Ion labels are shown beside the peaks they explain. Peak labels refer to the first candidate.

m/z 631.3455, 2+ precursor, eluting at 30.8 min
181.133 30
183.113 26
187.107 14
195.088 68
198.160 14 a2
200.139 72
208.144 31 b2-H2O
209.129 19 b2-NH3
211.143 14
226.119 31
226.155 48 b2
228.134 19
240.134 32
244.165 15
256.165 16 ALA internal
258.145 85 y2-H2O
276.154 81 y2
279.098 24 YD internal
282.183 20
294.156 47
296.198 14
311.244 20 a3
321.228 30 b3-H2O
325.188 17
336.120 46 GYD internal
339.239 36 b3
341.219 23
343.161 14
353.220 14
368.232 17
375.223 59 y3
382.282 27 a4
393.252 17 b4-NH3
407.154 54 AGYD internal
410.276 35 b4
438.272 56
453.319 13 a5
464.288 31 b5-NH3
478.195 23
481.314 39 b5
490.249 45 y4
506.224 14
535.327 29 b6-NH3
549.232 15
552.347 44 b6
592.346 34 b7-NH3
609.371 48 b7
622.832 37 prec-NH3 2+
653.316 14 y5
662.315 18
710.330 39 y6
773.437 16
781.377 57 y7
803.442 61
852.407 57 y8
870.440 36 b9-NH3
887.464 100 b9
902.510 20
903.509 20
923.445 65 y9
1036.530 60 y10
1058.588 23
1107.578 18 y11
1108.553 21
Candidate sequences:
#1 (+26)-KALAAAGYDVEK | probable, 90%
PTMs: an acetaldehyde adduct on the N-terminus
Mass error: +4.0 ppm
Matched intensity: 64%
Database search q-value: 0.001
Residues the ladder does not order: E11-K12

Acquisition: Proteolytic enzyme: trypsin. Acquired on Q Exactive with HCD.